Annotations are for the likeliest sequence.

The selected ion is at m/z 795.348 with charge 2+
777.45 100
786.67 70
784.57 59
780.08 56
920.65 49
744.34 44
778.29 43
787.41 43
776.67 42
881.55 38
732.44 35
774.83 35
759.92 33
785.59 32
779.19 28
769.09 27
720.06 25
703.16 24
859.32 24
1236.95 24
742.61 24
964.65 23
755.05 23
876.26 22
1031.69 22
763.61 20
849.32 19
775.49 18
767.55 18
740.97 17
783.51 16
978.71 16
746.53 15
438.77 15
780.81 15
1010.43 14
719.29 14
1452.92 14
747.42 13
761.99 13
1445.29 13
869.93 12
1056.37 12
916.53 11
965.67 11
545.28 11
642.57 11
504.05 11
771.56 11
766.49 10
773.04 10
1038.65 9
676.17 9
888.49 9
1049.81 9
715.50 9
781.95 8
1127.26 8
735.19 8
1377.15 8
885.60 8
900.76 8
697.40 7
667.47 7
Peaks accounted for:
* 1038.65 = y10
* 719.29 = b7-H2O
* 786.67 = precursor-H2O++
Putative peptide: HDTPTGQNEGGGEYK, 90%
Explained intensity: 7%
Organism: Selaginella moellendorffii
Observed mass: 1588.681 Da

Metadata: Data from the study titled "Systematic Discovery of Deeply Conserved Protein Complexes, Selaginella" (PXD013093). Species of origin: Selaginella moellendorffii. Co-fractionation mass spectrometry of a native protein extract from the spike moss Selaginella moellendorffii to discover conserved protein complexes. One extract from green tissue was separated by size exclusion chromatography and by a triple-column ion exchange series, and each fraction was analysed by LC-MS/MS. Recorded for this sample: run type: fraction series; material: green tissue; extract: native protein extract, size exclusion chromatography; fraction: SEC fraction 12. The peptides result from digestion with trypsin. Which instrument? Orbitrap Fusion Lumos. Fragment tolerance: 0.5 m/z.